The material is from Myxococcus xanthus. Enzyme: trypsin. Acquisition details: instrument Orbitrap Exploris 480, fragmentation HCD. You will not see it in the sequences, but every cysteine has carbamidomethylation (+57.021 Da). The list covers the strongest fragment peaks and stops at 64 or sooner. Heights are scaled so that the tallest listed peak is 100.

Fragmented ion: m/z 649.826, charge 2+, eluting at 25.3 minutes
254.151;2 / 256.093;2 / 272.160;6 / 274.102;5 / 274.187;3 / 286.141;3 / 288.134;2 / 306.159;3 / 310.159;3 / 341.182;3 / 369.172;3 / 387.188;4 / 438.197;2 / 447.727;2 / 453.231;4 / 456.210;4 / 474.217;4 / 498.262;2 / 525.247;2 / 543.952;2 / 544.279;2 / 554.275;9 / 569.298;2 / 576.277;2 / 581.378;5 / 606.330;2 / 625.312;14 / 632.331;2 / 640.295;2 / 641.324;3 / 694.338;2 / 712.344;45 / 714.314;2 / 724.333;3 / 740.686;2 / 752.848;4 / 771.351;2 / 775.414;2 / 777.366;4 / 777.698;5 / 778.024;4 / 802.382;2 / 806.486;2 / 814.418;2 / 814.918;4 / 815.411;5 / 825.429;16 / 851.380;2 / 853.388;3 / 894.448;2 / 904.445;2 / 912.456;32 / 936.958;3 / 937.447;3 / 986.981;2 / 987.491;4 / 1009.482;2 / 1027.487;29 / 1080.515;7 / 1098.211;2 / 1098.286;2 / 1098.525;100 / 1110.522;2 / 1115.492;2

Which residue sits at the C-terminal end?
That is arginine (R).

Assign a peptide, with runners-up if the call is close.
{"TVADSLSATFMR": "99%"}

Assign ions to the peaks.
254.151 (b3-H2O), 256.093 (internal ADS-H2O), 272.160 (b3), 274.102 (internal ADS), 286.141 (internal VAD), 306.159 (y2), 387.188 (b4), 447.727 (y8-H2O²⁺), 453.231 (y3), 456.210 (b5-H2O), 474.217 (b5), 554.275 (y4), 569.298 (b6-H2O), 625.312 (y5), 694.338 (y6-H2O), 712.344 (y6), 825.429 (y7), 894.448 (y8-H2O), 912.456 (y8), 1009.482 (y9-H2O), 1027.487 (y9), 1080.515 (y10-H2O), 1098.525 (y10)

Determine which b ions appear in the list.
b3, b4 and b5.

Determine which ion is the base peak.
That peak, m/z 1098.525, is y10: the last 10 residues (ADSLSATFMR), charge 1+.

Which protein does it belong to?
ATPase (BHS09_28345, A0AAE6G455), residues 66 to 77; the same sequence is also encoded elsewhere (other genes: 1).

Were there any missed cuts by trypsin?
No, none.